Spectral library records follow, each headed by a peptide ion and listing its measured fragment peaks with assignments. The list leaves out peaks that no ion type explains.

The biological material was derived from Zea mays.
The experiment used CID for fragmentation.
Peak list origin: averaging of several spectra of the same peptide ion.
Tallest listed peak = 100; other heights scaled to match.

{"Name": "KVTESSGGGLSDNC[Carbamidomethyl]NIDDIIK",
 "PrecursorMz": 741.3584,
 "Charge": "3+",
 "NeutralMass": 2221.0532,
 "mz": [260.195, 495.742, 502.248, 559.756, 603.324, 632.318, 696.801, 716.404, 735.676, 736.006, 767.354, 803.378, 830.450, 888.463, 916.461, 990.481, 1003.490, 1104.519, 1232.562, 1306.570],
 "height": [18, 25, 21, 17, 52, 19, 36, 34, 36, 56, 12, 100, 81, 14, 87, 32, 23, 27, 12, 16],
 "annotation": ["y2", "y8++", "b11++", "b12++", "y5", "b6", "b14++", "y6", "prec-NH3+++", "prec-NH3+++ isotope", "y14++", "b9", "y7", "a10", "b10", "y8", "b11", "y9", "b13", "y11"]}
Conf.: 0.99

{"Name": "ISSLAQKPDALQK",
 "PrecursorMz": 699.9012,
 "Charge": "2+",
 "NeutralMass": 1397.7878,
 "mz": [270.141, 275.166, 359.183, 459.284, 472.270, 556.315, 582.316, 599.831, 643.347, 654.338, 671.360, 690.886, 691.378, 728.421, 799.454, 910.483, 927.512, 940.501, 998.550, 1011.532, 1124.616, 1125.616, 1198.672],
 "height": [15, 16, 16, 20, 11, 30, 10, 30, 49, 14, 100, 21, 24, 15, 46, 14, 37, 12, 45, 14, 12, 12, 14],
 "annotation": ["b3-H2O", "y2", "internal SSLA", "y4", "b5", "y10++", "b6-H2O", "y11++", "y12++", "y6-NH3", "y6", "prec-H2O++", "prec-NH3++", "b7", "y7", "y8-NH3", "y8", "b9", "y9", "b10", "b11", "b11 isotope", "y11"]}
Conf.: 0.99

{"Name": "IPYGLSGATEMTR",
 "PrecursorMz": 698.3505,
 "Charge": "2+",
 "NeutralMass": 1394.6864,
 "mz": [318.137, 403.227, 407.198, 431.221, 516.307, 544.306, 593.268, 631.336, 637.286, 641.798, 708.324, 765.345, 852.375, 965.461, 1022.477, 1185.535, 1282.594],
 "height": [8, 7, 5, 19, 6, 10, 6, 5, 16, 100, 5, 28, 44, 12, 39, 18, 5],
 "annotation": ["internal PYG", "a4", "y3", "b4", "a5", "b5", "y11++", "b6", "y5", "y12++", "y6", "y7", "y8", "y9", "y10", "y11", "y12"]}
Conf.: 0.99

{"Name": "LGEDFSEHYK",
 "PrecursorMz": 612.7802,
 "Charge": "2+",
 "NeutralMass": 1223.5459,
 "mz": [415.176, 447.228, 463.200, 518.717, 519.211, 527.718, 556.231, 556.732, 576.276, 603.765, 663.299, 792.351, 810.368, 915.375, 925.392, 1054.428, 1055.446, 1093.452, 1111.456],
 "height": [33, 37, 9, 11, 8, 10, 31, 36, 9, 16, 68, 10, 81, 12, 68, 28, 11, 15, 100],
 "annotation": ["b4", "y3", "y7++", "y8-H2O++", "y8-NH3++", "y8++", "y9++", "y9++ isotope", "y4", "prec-H2O++", "y5", "y6-H2O", "y6", "b8", "y7", "y8", "y8 isotope", "y9-H2O", "y9"]}
Conf.: 0.99